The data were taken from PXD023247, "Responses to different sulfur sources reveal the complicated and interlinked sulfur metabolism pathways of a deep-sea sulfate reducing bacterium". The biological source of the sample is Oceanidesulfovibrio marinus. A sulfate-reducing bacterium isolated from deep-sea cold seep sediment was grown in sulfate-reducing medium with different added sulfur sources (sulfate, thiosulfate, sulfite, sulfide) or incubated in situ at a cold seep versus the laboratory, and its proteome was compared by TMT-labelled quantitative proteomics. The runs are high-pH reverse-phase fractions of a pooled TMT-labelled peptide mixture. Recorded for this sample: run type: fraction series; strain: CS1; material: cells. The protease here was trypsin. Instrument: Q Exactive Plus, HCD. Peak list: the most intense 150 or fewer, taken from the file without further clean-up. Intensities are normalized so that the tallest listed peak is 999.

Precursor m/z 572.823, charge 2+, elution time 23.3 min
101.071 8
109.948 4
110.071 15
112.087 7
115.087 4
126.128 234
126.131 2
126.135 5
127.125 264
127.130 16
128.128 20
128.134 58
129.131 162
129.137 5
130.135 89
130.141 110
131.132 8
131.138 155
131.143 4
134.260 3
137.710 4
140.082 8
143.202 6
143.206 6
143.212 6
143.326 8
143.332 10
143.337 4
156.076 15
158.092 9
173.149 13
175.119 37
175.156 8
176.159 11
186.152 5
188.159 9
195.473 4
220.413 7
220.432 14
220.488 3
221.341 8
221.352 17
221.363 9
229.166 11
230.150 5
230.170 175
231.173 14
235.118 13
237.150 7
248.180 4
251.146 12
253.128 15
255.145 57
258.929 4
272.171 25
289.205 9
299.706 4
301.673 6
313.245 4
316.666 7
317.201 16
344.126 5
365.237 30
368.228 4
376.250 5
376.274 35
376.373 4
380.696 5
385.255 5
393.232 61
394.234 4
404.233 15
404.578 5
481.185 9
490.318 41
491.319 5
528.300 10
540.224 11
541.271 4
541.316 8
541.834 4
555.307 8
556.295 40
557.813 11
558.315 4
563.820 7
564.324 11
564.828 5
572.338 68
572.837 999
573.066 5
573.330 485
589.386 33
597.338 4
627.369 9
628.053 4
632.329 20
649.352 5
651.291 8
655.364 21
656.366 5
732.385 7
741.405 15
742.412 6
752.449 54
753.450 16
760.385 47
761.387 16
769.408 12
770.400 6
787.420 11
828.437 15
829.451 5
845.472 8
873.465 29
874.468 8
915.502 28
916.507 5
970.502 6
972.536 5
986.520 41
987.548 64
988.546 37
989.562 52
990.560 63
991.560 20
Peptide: [TMT6plex]-SSPMQIPR, 99%
PTMs: a TMT 6/10/11-plex tag on the N-terminus; Molecular formula: C46[13C]4H86N13[15N]O14S; Calculated monoisotopic mass: 1143.6273 Da; Bonds covered: 6 of 7; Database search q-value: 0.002; Source protein: Large ribosomal subunit protein uL5 (rplE, A0A6P1ZE47); Taxon: Oceanidesulfovibrio marinus
Interpreted peaks: reporter ion (127.125), reporter ion (126.128), whole tag (230.170), reporter ion (129.131), reporter ion (131.138), reporter ion (130.141), reporter ion (130.135), reporter ion (128.134), y2-NH3 (255.145), b5 (760.385), y1 (175.119), b6 (873.465), y2 (272.171), reporter ion (128.128), b4 (632.329), b1 (317.201), b5 isotope (761.387), reporter ion (127.130), b2 (404.233), y7 (828.437), y6 (741.405), whole tag isotope (231.173), y1-NH3 (158.092), a1 (289.205), b6 isotope (874.468), Q immonium (101.071), reporter ion (131.132), a6 (845.472), R-NH3 immonium (112.087), prec-H2O^2 (563.820), a5 (732.385), y6 isotope (742.412), reporter ion (129.137), reporter ion (126.135), y3 (385.255), reporter ion (131.143), y3-NH3 (368.228), reporter ion (126.131)